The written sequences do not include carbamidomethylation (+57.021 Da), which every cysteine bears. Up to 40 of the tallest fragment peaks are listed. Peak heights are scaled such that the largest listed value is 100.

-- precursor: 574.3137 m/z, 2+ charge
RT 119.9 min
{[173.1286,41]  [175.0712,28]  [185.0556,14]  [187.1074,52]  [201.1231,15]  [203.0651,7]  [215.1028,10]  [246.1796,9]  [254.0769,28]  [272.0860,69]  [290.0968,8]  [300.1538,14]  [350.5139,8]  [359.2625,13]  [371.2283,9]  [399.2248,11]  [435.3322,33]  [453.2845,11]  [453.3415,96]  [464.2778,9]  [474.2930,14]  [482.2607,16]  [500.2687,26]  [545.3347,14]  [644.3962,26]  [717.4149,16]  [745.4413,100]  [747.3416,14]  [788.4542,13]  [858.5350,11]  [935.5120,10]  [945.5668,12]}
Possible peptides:
- DSSITVADLVK | 99%
Modifications: none | Formula: C49H86N12O19 | Explained intensity: 55% | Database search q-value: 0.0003
Explained peaks:
- 246.18: y2
- 359.26: y3
- 474.29: y4
- 545.33: y5
- 644.40: y6
- 745.44: y7
- 858.54: y8
- 945.57: y9
- 203.07: b2
- 290.10: b3
- 464.28: y9-H2O++
- 185.06: b2-H2O
- 272.09: b3-H2O
- 175.07: a2
- 173.13: SI-CO internal
- 201.12: SI internal
- 300.15: ADL internal
- 399.22: VADL internal

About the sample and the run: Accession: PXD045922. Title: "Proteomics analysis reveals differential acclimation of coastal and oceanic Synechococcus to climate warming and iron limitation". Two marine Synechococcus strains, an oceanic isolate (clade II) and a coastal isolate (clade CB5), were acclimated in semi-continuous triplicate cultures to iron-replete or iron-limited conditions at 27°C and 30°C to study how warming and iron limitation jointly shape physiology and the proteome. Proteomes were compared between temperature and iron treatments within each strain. The sample: organism: Synechococcus sp; material: cells; medium: Aquil synthetic seawater. Digestion enzyme: trypsin. Instrument: Q Exactive.